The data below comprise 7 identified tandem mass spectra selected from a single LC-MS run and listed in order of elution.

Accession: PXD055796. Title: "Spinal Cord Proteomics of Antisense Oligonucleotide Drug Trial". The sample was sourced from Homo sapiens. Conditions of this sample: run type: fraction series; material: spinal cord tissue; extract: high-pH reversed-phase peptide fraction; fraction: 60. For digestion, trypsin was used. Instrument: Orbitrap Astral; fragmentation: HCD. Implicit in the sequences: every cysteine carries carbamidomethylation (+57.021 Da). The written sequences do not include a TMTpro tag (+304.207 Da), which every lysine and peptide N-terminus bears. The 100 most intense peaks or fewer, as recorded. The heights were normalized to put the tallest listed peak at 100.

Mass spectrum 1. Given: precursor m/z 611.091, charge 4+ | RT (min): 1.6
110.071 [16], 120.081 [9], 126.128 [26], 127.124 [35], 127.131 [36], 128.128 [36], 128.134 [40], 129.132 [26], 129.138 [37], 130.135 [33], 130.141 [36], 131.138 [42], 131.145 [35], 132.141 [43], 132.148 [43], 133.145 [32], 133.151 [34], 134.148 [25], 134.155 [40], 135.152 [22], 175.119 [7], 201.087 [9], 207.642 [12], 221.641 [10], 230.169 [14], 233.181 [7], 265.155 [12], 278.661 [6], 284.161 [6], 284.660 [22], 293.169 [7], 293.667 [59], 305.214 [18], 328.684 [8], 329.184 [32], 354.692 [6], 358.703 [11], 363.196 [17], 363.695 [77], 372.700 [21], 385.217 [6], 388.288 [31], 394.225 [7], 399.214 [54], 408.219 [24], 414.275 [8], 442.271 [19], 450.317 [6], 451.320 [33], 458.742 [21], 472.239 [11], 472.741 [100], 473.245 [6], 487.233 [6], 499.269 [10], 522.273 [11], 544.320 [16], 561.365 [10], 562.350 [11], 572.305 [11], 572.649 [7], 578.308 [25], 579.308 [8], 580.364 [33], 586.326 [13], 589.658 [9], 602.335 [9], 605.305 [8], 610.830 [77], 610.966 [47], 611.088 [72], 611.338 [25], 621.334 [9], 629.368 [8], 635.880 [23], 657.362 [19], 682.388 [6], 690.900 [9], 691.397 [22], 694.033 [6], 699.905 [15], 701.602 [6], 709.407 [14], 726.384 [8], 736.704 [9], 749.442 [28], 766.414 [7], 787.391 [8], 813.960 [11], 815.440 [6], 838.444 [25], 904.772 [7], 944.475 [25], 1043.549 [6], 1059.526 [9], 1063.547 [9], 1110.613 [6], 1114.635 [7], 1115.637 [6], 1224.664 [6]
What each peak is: 451.320 is y1 +K, 580.364 is y2 +E, 709.407 is y3 +E, 838.444 is y4 +E, 635.880 is y5²⁺ +K, 699.905 is y6²⁺ +Q, 749.442 is y7²⁺ +V, 813.960 is y8²⁺ +E, 442.271 is b1 +H, 221.641 is b1²⁺, 265.155 is b2²⁺ +S, 586.326 is b3 +G, 293.667 is b3²⁺, 657.362 is b4 +A, 329.184 is b4²⁺, 372.700 is b5²⁺ +S, 815.440 is b6 +A, 408.219 is b6²⁺, 944.475 is b7 +E, 472.741 is b7²⁺, 1043.549 is b8 +V, 522.273 is b8²⁺, 621.334 is b12³⁺, 562.350 is y2-H2O, 691.397 is y3-H2O, 690.900 is y6-H2O²⁺, 284.660 is b3-H2O²⁺, 726.384 is b5-H2O, 363.695 is b5-H2O²⁺, 399.214 is b6-H2O²⁺, 414.275 is a1, 629.368 is a4, 611.088 is parent⁴⁺, 201.087 is int. AE, 561.365 is int. QK, 110.071 is immonium H, 305.214 is whole tag, 126.128 is reporter ion, 127.124 is reporter ion, 127.131 is reporter ion, 128.128 is reporter ion, 128.134 is reporter ion, 129.132 is reporter ion, 129.138 is reporter ion, 130.135 is reporter ion, 130.141 is reporter ion, 131.138 is reporter ion, 131.145 is reporter ion, 132.141 is reporter ion, 132.148 is reporter ion, 133.145 is reporter ion, 133.151 is reporter ion, 134.148 is reporter ion, 134.155 is reporter ion, 135.152 is reporter ion, 473.245 is b7²⁺ 13C, 611.338 is parent⁴⁺ 13C
Likeliest peptide: HSGASAEVQKEEEK [firm]
Calculated monoisotopic mass: 2440.3380 Da | Matched intensity: 75% | Cleavages seen: 13 of 13 | Organism: Homo sapiens | Precursor neutral mass: 2440.335 Da

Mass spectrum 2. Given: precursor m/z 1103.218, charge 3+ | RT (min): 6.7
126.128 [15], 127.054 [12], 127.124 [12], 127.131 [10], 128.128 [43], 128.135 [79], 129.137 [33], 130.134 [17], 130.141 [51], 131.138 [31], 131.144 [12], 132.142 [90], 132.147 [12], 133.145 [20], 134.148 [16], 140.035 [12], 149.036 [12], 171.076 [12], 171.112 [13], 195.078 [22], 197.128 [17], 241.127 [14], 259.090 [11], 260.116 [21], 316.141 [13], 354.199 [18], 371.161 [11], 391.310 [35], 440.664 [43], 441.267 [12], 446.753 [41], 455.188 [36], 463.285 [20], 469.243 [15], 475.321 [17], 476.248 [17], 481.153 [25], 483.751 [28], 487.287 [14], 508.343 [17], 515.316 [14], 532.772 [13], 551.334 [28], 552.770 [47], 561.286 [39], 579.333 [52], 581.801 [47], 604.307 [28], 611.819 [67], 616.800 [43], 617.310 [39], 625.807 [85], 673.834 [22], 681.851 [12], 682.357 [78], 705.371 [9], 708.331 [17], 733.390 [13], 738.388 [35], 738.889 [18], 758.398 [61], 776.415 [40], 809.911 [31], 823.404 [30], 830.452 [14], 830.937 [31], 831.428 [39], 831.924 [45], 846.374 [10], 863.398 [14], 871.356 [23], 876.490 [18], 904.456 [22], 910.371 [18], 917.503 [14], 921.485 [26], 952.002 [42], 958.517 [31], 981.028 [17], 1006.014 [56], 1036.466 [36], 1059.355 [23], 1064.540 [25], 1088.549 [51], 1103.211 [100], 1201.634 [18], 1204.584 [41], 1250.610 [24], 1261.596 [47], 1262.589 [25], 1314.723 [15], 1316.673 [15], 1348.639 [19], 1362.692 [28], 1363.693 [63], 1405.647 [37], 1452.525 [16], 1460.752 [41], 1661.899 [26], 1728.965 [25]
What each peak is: 476.248 is y4, 604.307 is y5 +Q, 863.398 is y7 +QM, 1204.584 is y11, 1261.596 is y12 +G, 1348.639 is y13 +S, 1405.647 is y14 +G, 579.333 is b2 +HH, 354.199 is b3²⁺ +Q, 1064.540 is b6 +EEV, 532.772 is b6²⁺, 561.286 is b7²⁺ +G, 1250.610 is b8 +E, 625.807 is b8²⁺, 1363.693 is b9 +L, 682.357 is b9²⁺, 831.428 is b12²⁺ +LGQ, 952.002 is b14²⁺ +IQ, 846.374 is y7-NH3, 552.770 is b7-NH3²⁺, 616.800 is b8-H2O²⁺, 673.834 is b9-NH3²⁺, 758.398 is b11-H2O²⁺, 551.334 is a2, 126.128 is reporter ion, 127.124 is reporter ion, 127.131 is reporter ion, 128.128 is reporter ion, 128.135 is reporter ion, 129.137 is reporter ion, 130.134 is reporter ion, 130.141 is reporter ion, 131.138 is reporter ion, 131.144 is reporter ion, 132.142 is reporter ion, 132.147 is reporter ion, 133.145 is reporter ion, 134.148 is reporter ion, 831.924 is b12²⁺ 13C, 1262.589 is y12 13C
Likeliest peptide: HHQEEVGELLGQIQGSGAAQAQMQAETR [firm]
Calculated monoisotopic mass: 3306.6336 Da | Matched intensity: 48% | Cleavages seen: 14 of 27 | Organism: Homo sapiens | Precursor neutral mass: 3306.632 Da

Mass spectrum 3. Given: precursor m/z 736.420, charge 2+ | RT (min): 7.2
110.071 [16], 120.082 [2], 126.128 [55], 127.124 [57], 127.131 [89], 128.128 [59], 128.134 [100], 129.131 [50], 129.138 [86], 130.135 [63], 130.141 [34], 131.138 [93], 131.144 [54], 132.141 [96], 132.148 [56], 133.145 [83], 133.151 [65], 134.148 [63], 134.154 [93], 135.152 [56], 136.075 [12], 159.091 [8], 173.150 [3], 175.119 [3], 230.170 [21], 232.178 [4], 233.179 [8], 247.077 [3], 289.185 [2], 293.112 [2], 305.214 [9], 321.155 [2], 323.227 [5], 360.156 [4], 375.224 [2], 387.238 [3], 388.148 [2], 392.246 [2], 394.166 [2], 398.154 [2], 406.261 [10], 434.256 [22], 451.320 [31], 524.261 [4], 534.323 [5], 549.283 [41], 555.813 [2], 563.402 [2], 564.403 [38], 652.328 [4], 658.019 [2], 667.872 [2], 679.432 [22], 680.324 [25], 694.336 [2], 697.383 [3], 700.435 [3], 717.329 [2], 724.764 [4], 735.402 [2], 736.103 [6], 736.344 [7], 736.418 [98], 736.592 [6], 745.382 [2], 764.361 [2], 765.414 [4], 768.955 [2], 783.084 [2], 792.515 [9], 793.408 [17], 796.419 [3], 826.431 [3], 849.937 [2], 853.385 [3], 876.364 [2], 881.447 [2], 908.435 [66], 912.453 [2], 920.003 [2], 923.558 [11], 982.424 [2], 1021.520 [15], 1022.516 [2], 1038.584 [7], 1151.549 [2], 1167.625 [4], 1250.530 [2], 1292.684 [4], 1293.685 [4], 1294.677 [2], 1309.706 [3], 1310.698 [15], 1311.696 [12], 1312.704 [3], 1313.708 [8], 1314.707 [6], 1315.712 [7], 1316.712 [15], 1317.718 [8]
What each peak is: 451.320 is y1 +K, 564.403 is y2 +I, 679.432 is y3 +D, 792.515 is y4 +I, 923.558 is y5 +M, 1038.584 is y6 +D, 434.256 is b1 +E, 549.283 is b2 +D, 680.324 is b3 +M, 793.408 is b4 +I, 908.435 is b5 +D, 1021.520 is b6 +I, 406.261 is a1, 652.328 is a3, 765.414 is a4, 736.418 is parent²⁺, 247.077 is int. DM, 360.156 is int. DMI, 305.214 is whole tag, 126.128 is reporter ion, 127.124 is reporter ion, 127.131 is reporter ion, 128.128 is reporter ion, 128.134 is reporter ion, 129.131 is reporter ion, 129.138 is reporter ion, 130.135 is reporter ion, 130.141 is reporter ion, 131.138 is reporter ion, 131.144 is reporter ion, 132.141 is reporter ion, 132.148 is reporter ion, 133.145 is reporter ion, 133.151 is reporter ion, 134.148 is reporter ion, 134.154 is reporter ion, 135.152 is reporter ion, 1022.516 is b6 13C
Likeliest peptide: EDMIDIK [firm]
Calculated monoisotopic mass: 1470.8249 Da | Matched intensity: 86% | Cleavages seen: 6 of 6 | Organism: Homo sapiens | Precursor neutral mass: 1470.825 Da

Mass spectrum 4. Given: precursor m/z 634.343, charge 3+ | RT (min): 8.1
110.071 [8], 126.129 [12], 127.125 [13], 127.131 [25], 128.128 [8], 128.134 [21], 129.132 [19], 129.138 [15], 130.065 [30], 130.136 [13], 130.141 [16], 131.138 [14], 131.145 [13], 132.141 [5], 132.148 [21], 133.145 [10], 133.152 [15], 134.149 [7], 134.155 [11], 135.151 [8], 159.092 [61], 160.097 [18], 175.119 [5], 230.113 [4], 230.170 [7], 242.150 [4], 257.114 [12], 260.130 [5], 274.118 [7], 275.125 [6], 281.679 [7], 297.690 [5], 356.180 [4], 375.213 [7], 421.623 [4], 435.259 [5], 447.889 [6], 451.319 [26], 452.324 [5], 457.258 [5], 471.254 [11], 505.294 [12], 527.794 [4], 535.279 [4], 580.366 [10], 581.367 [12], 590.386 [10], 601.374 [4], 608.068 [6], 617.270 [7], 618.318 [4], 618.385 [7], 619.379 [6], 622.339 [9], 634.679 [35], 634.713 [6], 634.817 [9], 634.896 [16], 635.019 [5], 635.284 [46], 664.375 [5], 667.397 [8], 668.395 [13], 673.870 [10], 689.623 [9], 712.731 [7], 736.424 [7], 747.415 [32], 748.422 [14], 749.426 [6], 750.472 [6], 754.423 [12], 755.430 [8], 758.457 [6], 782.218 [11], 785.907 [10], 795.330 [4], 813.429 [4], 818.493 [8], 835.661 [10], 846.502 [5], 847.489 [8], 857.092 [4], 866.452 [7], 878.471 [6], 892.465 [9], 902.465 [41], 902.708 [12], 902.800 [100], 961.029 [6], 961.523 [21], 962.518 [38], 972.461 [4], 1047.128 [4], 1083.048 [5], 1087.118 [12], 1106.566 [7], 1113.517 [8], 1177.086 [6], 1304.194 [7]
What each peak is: 451.319 is y1 +K, 580.366 is y2 +E, 667.397 is y3 +S, 754.423 is y4 +S, 505.294 is b2 +EA, 618.385 is b3 +L, 747.415 is b4 +E, 846.502 is b5 +V, 961.523 is b6 +D, 281.679 is y2-H2O²⁺, 736.424 is y4-H2O, 590.386 is a3, 818.493 is a5, 159.092 is immonium W, 126.129 is reporter ion, 127.125 is reporter ion, 127.131 is reporter ion, 128.128 is reporter ion, 128.134 is reporter ion, 129.132 is reporter ion, 129.138 is reporter ion, 130.136 is reporter ion, 130.141 is reporter ion, 131.138 is reporter ion, 131.145 is reporter ion, 132.141 is reporter ion, 132.148 is reporter ion, 133.145 is reporter ion, 133.152 is reporter ion, 134.149 is reporter ion, 134.155 is reporter ion, 135.151 is reporter ion, 160.097 is immonium W 13C, 452.324 is y1 13C, 748.422 is b4 13C, 749.426 is b4 13C2, 755.430 is y4 13C
Likeliest peptide: EALEVDWSSEK [firm]
Calculated monoisotopic mass: 1900.0075 Da | Matched intensity: 43% | Cleavages seen: 9 of 10 | Organism: Homo sapiens | Precursor neutral mass: 1900.007 Da

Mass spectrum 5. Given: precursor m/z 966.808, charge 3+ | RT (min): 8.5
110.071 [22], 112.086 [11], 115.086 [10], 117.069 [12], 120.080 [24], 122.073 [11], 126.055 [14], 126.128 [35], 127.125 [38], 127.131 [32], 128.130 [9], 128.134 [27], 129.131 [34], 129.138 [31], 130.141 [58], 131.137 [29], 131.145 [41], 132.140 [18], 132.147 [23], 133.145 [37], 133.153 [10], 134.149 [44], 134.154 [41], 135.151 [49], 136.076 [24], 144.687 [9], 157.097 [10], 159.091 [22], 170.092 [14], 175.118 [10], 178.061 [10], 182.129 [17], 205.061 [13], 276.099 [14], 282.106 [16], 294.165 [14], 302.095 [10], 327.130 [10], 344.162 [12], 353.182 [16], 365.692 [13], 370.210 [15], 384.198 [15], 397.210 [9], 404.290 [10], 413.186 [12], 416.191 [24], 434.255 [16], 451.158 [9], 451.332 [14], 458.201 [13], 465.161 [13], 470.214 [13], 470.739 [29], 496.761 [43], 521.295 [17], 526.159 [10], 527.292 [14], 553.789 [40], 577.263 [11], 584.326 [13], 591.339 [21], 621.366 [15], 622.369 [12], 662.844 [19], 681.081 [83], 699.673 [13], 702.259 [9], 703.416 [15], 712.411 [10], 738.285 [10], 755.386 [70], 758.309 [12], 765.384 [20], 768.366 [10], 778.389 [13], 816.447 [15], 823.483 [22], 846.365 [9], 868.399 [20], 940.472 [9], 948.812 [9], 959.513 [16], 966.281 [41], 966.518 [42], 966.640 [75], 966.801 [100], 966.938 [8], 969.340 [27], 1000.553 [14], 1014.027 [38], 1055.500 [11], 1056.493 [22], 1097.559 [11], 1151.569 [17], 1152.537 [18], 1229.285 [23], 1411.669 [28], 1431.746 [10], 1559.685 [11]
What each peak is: 1097.559 is y7, 662.844 is y9²⁺ +NL, 591.339 is b4, 940.472 is b7 +YGE, 1055.500 is b8 +D, 1411.669 is b12, 765.384 is y4-H2O, 496.761 is y6-H2O²⁺, 136.076 is immonium Y, 126.128 is reporter ion, 127.125 is reporter ion, 127.131 is reporter ion, 128.130 is reporter ion, 128.134 is reporter ion, 129.131 is reporter ion, 129.138 is reporter ion, 130.141 is reporter ion, 131.137 is reporter ion, 131.145 is reporter ion, 132.140 is reporter ion, 132.147 is reporter ion, 133.145 is reporter ion, 133.153 is reporter ion, 134.149 is reporter ion, 134.154 is reporter ion, 135.151 is reporter ion
Likeliest peptide: TGGAYGEDLGADYNLSQVCDGK [good]
Calculated monoisotopic mass: 2897.3998 Da | Matched intensity: 34% | Cleavages seen: 6 of 21 | Organism: Homo sapiens | Precursor neutral mass: 2897.402 Da

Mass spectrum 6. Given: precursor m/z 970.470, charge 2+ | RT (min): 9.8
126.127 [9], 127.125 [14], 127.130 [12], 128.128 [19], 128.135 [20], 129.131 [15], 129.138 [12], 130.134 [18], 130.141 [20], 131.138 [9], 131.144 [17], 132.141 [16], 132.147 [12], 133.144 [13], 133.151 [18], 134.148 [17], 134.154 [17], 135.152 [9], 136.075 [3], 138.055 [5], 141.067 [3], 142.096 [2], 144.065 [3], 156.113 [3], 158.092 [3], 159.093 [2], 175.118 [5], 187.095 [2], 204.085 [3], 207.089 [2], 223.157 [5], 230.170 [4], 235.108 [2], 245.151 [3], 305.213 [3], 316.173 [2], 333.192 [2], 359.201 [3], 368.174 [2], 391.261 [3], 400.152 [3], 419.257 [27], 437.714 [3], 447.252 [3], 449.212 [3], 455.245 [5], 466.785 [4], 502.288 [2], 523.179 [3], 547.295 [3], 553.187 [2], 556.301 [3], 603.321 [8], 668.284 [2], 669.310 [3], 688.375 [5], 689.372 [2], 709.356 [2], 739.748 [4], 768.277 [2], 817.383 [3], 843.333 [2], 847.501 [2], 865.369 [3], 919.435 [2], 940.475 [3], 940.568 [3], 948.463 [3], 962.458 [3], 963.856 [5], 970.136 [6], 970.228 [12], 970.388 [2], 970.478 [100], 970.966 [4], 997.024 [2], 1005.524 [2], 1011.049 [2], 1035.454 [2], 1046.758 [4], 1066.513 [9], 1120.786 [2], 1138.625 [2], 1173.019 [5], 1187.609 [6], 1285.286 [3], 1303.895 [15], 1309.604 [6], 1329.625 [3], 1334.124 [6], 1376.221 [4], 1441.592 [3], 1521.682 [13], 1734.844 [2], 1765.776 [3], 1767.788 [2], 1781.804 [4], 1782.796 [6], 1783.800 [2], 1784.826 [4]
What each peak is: 175.118 is y1 +R, 603.321 is y4 +WIE, 919.435 is y7 +ANM, 1066.513 is y8 +F, 1309.604 is y10 +NE, 1521.682 is y12 +PD, 419.257 is b1 +N, 158.092 is y1-NH3, 391.261 is a1, 159.093 is immonium W, 305.213 is whole tag, 126.127 is reporter ion, 127.125 is reporter ion, 127.130 is reporter ion, 128.128 is reporter ion, 128.135 is reporter ion, 129.131 is reporter ion, 129.138 is reporter ion, 130.134 is reporter ion, 130.141 is reporter ion, 131.138 is reporter ion, 131.144 is reporter ion, 132.141 is reporter ion, 132.147 is reporter ion, 133.144 is reporter ion, 133.151 is reporter ion, 134.148 is reporter ion, 134.154 is reporter ion, 135.152 is reporter ion
Likeliest peptide: NPDNEFANMWIER [firm]
Calculated monoisotopic mass: 1938.9219 Da | Matched intensity: 51% | Cleavages seen: 6 of 12 | Organism: Homo sapiens | Precursor neutral mass: 1938.925 Da

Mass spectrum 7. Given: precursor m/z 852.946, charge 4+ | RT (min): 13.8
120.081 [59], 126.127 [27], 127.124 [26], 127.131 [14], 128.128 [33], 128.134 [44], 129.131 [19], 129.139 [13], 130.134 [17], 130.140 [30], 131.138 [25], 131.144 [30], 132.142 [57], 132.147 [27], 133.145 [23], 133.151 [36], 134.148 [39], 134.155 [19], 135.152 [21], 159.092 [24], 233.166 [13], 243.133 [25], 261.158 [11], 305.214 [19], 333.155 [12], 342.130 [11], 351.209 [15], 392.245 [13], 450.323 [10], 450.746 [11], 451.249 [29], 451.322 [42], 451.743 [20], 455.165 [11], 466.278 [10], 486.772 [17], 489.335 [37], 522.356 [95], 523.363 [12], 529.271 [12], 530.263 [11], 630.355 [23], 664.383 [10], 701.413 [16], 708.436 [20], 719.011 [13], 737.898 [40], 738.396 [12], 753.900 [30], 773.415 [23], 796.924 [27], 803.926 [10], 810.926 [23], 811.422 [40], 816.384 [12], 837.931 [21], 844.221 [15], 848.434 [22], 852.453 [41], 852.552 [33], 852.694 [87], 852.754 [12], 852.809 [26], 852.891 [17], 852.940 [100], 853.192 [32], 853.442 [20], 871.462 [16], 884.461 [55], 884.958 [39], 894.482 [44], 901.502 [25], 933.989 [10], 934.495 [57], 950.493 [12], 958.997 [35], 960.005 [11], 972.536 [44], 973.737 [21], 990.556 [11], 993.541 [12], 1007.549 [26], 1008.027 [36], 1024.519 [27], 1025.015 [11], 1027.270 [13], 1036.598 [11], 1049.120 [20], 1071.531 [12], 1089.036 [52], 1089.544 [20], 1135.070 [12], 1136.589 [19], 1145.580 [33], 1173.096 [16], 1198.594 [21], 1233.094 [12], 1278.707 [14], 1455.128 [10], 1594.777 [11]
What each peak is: 466.278 is y4, 630.355 is y12²⁺, 737.898 is y14²⁺ +TN, 773.415 is y15²⁺ +A, 837.931 is y16²⁺ +E, 894.482 is y17²⁺ +I, 958.997 is y18²⁺ +E, 1024.519 is y19²⁺ +M, 1089.036 is y20²⁺ +E, 1145.580 is y21²⁺ +I, 489.335 is b2 +AL, 701.413 is b4 +PD, 901.502 is b6 +EA, 972.536 is b7 +A, 950.493 is y18-NH3²⁺, 1136.589 is y21-H2O²⁺, 848.434 is parent-H2O⁴⁺, 852.940 is parent⁴⁺, 342.130 is int. PDE, 120.081 is immonium F, 305.214 is whole tag, 126.127 is reporter ion, 127.124 is reporter ion, 127.131 is reporter ion, 128.128 is reporter ion, 128.134 is reporter ion, 129.131 is reporter ion, 129.139 is reporter ion, 130.134 is reporter ion, 130.140 is reporter ion, 131.138 is reporter ion, 131.144 is reporter ion, 132.142 is reporter ion, 132.147 is reporter ion, 133.145 is reporter ion, 133.151 is reporter ion, 134.148 is reporter ion, 134.155 is reporter ion, 135.152 is reporter ion, 738.396 is y14²⁺ 13C, 853.192 is parent⁴⁺ 13C, 853.442 is parent⁴⁺ 13C2, 1025.015 is y19²⁺ 13C, 1089.544 is y20²⁺ 13C
Likeliest peptide: ALPDEAAFIEMEIEATNGAVPQGQRPPPR [firm]
Calculated monoisotopic mass: 3407.7468 Da | Matched intensity: 50% | Cleavages seen: 14 of 28 | Organism: Homo sapiens | Precursor neutral mass: 3407.755 Da